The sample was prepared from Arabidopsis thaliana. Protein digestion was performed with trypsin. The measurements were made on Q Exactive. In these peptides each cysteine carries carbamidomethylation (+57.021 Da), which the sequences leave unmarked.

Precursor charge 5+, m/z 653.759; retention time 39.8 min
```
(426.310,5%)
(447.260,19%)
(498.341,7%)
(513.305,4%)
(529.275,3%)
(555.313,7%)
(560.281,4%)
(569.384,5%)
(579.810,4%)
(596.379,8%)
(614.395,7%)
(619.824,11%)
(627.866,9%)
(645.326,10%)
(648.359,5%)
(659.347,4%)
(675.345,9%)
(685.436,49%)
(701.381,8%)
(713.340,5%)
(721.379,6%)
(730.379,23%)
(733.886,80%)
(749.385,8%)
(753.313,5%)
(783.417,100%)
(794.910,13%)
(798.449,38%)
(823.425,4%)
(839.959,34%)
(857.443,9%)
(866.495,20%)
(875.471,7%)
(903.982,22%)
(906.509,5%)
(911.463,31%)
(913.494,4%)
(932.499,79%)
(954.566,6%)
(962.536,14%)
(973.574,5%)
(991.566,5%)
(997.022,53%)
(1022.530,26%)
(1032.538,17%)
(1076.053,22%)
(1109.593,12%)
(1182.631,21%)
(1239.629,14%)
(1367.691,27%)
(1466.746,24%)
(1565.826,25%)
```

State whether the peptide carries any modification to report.
No modifications to list.

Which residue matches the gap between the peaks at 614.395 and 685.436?
Difference 71.041, in line with alanine (A) (residue mass 71.037).

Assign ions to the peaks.
426.310 [b4] | 513.305 [b11-18^2+] | 555.313 [y9^2+] | 596.379 [b6-18] | 614.395 [b6] | 619.824 [y10^2+] | 627.866 [b14-18^2+] | 675.345 [y11-18^2+] | 685.436 [b7] | 701.381 [b15^2+] | 721.379 [b16-17^2+] | 733.886 [y12^2+] | 783.417 [y13^2+] | 839.959 [y14^2+] | 875.471 [y15^2+] | 903.982 [y16^2+] | 932.499 [y17^2+] | 954.566 [b10-18] | 962.536 [y8] | 997.022 [y18^2+] | 1032.538 [y19^2+] | 1076.053 [y20^2+] | 1109.593 [y9] | 1367.691 [y11] | 1466.746 [y12] | 1565.826 [y13]

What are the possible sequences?
  KLAISTALSSAASAEGGAIVVEEFGEKFEKPK	0.90

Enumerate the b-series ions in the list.
b4, b6, b7 and b15.

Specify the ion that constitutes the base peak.
m/z 783.417 is assigned as y13^2+, that is, the last 13 residues (VVEEFGEKFEKPK), charge 2+.